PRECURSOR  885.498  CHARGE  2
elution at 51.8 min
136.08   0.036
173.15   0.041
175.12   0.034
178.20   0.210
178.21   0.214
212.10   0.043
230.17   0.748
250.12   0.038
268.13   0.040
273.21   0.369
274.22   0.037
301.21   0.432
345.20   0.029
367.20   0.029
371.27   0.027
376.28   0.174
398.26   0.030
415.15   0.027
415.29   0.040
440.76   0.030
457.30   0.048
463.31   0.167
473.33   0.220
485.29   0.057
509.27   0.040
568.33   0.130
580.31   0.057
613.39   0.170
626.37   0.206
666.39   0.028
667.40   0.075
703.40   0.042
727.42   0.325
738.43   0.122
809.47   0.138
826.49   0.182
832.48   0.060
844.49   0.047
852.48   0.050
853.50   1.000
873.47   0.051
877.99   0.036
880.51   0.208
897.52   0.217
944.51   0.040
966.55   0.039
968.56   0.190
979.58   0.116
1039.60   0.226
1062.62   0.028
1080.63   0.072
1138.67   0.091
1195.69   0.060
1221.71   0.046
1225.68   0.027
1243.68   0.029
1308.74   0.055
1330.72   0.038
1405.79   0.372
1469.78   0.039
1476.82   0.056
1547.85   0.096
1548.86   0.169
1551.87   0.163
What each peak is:
Y immonium: 136.08
whole tag: 230.17
a1: 273.21
b1: 301.21
y1: 376.28
b2: 398.26
a3: 457.30
y2: 463.31
b3: 485.29
b4-CH4SO: 568.33
y3: 626.37
b5-CH4SO: 667.40
y4: 727.42
b6-CH4SO: 738.43
b7-CH4SO: 809.47
y5: 826.49
p-CH4SO(2+): 853.50
b7: 873.47
b8-CH4SO: 880.51
y6: 897.52
b8: 944.51
y7: 968.56
b9-CH4SO: 979.58
y8: 1039.60
b10-CH4SO: 1080.63
y9: 1138.67
y10-CH4SO: 1221.71
b11-CH4SO: 1243.68
y11-CH4SO: 1308.74
b12-CH4SO: 1330.72
y12-CH4SO: 1405.79
y12: 1469.78
Assignment: (+229.16)-APSM(+15.99)VAAAVTYSK(+229.16)
Certainty: near certain, 99%
Close rivals: none in contention
Modifications: a TMT 6/10/11-plex tag on the N-terminus, oxidation on M4 and a TMT 6/10/11-plex tag on K13
Elemental formula: C73[13C]8H134N16[15N]2O23S
Monoisotopic mass: 1768.9799 Da
Matched intensity: 73%
Backbone bonds with an ion: 12 of 12
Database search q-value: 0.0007
Protein: ATP synthase F(0) complex subunit g, mitochondrial (Atp5mg, Q9CPQ8)
Neutral mass: 1768.981 Da
Order not shown by the fragments: none

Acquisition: Sampled organism(s): Mus musculus. For digestion, trypsin was used. Fragment spectra were generated by HCD and measured on Orbitrap Fusion Lumos.